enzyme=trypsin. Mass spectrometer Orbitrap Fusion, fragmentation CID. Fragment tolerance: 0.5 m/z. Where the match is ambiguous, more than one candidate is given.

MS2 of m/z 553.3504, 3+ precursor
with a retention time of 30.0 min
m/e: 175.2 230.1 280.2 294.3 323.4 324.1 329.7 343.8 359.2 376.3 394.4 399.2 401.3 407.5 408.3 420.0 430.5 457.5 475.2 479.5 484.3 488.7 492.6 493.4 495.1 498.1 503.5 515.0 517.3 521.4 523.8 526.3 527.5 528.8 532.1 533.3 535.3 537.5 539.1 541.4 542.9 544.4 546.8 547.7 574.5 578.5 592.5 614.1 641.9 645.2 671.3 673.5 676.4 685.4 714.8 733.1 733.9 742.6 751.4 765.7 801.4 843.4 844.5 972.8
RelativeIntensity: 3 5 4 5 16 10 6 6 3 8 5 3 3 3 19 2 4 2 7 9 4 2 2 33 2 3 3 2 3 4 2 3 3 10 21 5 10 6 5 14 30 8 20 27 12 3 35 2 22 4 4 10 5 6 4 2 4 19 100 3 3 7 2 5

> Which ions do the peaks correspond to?
* 592.5 = b6^2
* 493.4 = b4^2
* 542.9 = b5^2
* 547.7 = parent-H2O^3
* 641.9 = b7^2
* 408.3 = b3^2
* 742.6 = b9^2
* 574.5 = y5
* 673.5 = y6
* 376.3 = y3
* 475.2 = y4
* 843.4 = y7
* 175.2 = y1
* 844.5 = y7 13C

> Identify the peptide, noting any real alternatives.
[+229.1629]-K[+229.1629]VEK[+42.0106]VVVSNR (prob. 0.99)

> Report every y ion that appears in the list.
y1, y3, y4, y5, y6 and y7.